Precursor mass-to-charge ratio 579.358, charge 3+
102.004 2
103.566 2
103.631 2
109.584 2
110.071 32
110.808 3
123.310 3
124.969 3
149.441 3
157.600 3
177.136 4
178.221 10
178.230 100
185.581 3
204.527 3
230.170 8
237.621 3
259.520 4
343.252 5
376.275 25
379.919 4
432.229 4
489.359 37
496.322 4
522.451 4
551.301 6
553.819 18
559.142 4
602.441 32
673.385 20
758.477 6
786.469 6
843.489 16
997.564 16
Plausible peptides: {"(tmt)-LGWSIGPGHLIK(tmt)": "secure"}
PTMs: a TMT 6/10/11-plex tag on the N-terminus and a TMT 6/10/11-plex tag on K12; Molecular formula: C77[13C]8H136N18[15N]2O18; Backbone bonds with an ion: 8 of 11; Observed mass: 1735.052 Da; Stretches of unproven order: G2-S4, P7-G8
Explained peaks: 376.275 is y_1 +K(tmt) | 489.359 is y_2 +I | 602.441 is y_3 +L | 343.252 is b_1 +(tmt)-L | 673.385 is b_4 +GWS | 786.469 is b_5 +I | 843.489 is b_6 +G | 997.564 is b_8 +PG | 758.477 is a_5 | 110.071 is H immonium | 230.170 is intact tag

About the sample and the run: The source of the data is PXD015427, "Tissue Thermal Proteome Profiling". This sample is of Rattus norvegicus origin. The digestion used trypsin. Instrument: Q Exactive (fragmentation by HCD).